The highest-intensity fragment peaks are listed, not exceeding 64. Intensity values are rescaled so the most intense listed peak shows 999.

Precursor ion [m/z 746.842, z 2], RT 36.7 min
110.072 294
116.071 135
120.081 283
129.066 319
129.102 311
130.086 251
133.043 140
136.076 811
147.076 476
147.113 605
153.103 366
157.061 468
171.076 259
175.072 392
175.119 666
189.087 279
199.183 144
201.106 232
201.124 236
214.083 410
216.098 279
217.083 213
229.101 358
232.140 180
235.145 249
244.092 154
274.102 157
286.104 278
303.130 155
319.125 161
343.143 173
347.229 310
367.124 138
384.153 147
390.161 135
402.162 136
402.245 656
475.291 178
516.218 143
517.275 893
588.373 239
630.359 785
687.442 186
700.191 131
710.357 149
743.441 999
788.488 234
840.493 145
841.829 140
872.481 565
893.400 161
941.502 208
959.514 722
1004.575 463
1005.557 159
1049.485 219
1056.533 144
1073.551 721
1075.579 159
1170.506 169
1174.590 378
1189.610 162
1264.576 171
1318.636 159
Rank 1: PMNTGVEAC(cam)ESAVK, 0.70; or none of these, 0.30
Fragment annotation: 147.11 = y1; 893.40 = y8; 1049.49 = y10; 1264.58 = y12; 229.10 = b2; 343.14 = b3; 129.10 = y1-H2O; 130.09 = y1-NH3; 201.11 = a2; 133.04 = imm C(cam)

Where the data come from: The runs appear to be proteomic (1 µg total) injections of what may be sand samples, possibly extracted with acetic acid. They fall into two groups (e1 and e2) with three runs each. Proteins were subjected to digestion with trypsin. Fragmentation = HCD.